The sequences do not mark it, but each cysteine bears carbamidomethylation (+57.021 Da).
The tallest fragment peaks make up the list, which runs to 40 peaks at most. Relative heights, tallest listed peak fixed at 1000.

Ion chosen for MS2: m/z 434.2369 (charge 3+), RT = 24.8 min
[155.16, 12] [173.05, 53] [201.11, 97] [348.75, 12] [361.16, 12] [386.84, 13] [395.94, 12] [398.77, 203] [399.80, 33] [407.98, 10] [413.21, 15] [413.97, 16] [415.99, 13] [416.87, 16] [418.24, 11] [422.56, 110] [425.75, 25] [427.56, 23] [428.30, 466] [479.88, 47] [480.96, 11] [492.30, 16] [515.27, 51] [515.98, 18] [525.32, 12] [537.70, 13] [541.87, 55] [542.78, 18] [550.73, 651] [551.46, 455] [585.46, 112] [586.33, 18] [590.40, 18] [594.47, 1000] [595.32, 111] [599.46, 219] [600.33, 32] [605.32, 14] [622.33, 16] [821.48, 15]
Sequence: LSAAHSEIMTLK
Assignment confidence: 0.99
Modifications: none; Theoretical neutral mass: 1299.6857 Da; Error: +2.5 ppm; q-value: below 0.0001; Observed mass: 1299.689 Da; Stretches of unproven order: H5-K12
Fragment annotation: 173.05 a2, 201.11 b2, 428.30 precursor-H2O 3+, 479.88 y8 2+, 515.27 y9 2+, 541.87 y10-H2O 2+, 550.73 y10 2+, 585.46 y11-H2O 2+, 594.47 y11 2+

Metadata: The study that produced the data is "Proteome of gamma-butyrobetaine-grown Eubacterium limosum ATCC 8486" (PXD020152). This sample is of Eubacterium limosum origin. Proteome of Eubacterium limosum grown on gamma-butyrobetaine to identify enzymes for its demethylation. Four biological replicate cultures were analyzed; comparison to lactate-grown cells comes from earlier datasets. Conditions of this sample: strain: ATCC 8486; genome: CP019962.1; material: cells; treatment: gamma-butyrobetaine as growth substrate; dose: 50 mM; medium: defined anaerobic low salt medium. Enzyme: trypsin. Source instrument: Orbitrap Fusion. Fragments were measured at unit resolution, so match them within 0.5 m/z.